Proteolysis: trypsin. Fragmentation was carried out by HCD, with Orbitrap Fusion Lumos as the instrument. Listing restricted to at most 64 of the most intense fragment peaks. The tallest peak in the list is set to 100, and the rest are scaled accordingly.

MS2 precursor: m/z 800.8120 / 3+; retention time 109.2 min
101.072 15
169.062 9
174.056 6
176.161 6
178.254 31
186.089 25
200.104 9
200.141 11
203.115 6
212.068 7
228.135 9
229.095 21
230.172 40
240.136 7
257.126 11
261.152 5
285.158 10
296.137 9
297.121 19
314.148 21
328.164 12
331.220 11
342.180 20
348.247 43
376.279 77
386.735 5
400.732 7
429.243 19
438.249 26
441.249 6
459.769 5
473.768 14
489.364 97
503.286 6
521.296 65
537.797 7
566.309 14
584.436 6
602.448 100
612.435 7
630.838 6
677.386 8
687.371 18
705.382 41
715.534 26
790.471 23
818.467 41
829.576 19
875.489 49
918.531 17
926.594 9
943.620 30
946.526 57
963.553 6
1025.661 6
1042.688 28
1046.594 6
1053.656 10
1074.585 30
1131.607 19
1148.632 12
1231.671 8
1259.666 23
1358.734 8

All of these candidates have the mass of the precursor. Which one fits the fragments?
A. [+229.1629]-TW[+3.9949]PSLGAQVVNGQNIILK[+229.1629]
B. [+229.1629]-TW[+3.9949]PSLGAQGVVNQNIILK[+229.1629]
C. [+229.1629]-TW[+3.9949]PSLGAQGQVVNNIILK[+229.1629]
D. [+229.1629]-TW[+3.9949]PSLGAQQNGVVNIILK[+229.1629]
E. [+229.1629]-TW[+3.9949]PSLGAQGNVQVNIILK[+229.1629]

The answer is C, [+229.1629]-TW[+3.9949]PSLGAQGQVVNNIILK[+229.1629]. b and y ion matches: 12 for A, 13 for B, 17 for C, 12 for D and 13 for E.

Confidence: 90%
Identified fragments:
  101.072 immonium Q
  186.089 internal QG
  200.104 internal AQ
  200.141 internal QV-CO
  228.135 internal QV
  229.095 internal NN
  230.172 intact tag
  257.126 internal GAQ
  285.158 internal GQV
  314.148 internal QGQ
  328.164 internal VNN
  331.220 b1
  342.180 internal NNI
  376.279 y1
  441.249 internal QVVN
  489.364 y2
  503.286 b2-H2O
  521.296 b2
  584.436 y3-H2O
  602.448 y3
  677.386 a4
  687.371 b4-H2O
  705.382 b4
  715.534 y4
  790.471 a5
  818.467 b5
  829.576 y5
  875.489 b6
  918.531 a7
  926.594 y6-NH3
  943.620 y6
  946.526 b7
  1025.661 y7-NH3
  1042.688 y7
  1046.594 a8
  1074.585 b8
  1131.607 b9
  1231.671 a10
  1259.666 b10
  1358.734 b11